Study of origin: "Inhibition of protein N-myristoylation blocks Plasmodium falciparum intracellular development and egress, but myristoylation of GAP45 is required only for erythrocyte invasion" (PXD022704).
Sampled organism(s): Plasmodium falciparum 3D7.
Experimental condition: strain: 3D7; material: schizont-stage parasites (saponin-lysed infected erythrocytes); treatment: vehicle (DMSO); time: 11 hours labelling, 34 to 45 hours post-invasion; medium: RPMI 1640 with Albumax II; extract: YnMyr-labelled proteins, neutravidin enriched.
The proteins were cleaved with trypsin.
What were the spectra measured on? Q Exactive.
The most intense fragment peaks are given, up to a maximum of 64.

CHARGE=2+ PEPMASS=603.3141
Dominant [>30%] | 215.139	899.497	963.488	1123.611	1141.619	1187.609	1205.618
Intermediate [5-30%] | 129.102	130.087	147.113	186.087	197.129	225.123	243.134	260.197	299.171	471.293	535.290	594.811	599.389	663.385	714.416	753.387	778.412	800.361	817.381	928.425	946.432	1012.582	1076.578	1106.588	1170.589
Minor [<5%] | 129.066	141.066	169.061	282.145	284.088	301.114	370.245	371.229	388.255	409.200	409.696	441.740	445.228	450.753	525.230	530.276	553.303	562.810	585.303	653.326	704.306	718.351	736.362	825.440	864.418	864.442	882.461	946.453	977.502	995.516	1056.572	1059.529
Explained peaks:
147.113 y1 +K
260.197 y2 +I
388.255 y3 +Q
535.290 y4 +M[+15.9949]
663.385 y5 +K
778.412 y6 +D
963.488 y8 +GQ
1076.578 y9 +L
243.134 b2 +EL
946.432 b8
129.102 y1-H2O
130.087 y1-NH3
370.245 y3-H2O
371.229 y3-NH3
471.293 y4-CH4SO
599.389 y5-CH4SO
714.416 y6-CH4SO
445.228 y7-NH3++
899.497 y8-CH4SO
1012.582 y9-CH4SO
530.276 y9-NH3++
225.123 b2-H2O
282.145 b3-H2O
525.230 b5-H2O
653.326 b6-H2O
800.361 b7-H2O
928.425 b8-H2O
995.516 b9-CH4SO
215.139 a2
1205.618 p
299.171 int. LGQ
301.114 int. GQD
Sequence: ELGQDKM[+15.9949]QIK (confident, 99%)
Molecular formula: C50H88N14O18S | Monoisotopic mass: 1204.6122 Da | Precursor error: +1.2 ppm | Bond coverage: 8 of 9 | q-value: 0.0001